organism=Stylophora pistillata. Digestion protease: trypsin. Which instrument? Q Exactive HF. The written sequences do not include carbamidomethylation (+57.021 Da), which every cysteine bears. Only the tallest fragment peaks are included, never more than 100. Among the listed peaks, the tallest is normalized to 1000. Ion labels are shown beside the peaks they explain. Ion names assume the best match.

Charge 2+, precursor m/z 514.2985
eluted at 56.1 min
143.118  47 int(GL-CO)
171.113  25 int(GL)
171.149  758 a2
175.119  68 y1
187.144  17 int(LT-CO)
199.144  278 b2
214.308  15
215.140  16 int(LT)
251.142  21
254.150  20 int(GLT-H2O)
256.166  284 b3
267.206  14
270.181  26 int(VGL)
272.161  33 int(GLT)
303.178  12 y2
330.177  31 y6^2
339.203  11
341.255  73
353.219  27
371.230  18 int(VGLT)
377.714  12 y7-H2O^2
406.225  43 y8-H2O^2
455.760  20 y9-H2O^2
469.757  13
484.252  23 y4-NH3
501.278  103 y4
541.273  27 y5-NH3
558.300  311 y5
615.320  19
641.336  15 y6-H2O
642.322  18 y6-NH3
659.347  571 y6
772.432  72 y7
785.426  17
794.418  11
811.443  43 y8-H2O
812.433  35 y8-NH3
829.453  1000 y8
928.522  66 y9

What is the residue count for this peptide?
The peptide is 10 residues long.

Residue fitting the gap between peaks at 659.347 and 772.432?
The separation is 113.085, consistent with leucine or isoleucine (L/I) at residue mass 113.084.

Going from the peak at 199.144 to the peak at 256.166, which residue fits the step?
Subtraction gives 57.022, which matches the residue mass of glycine (G) (57.021).

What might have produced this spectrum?
#1 VVGLTGPTQR, probability 99%

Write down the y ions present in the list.
y1, y2, y4, y5, y6, y7, y8 and y9.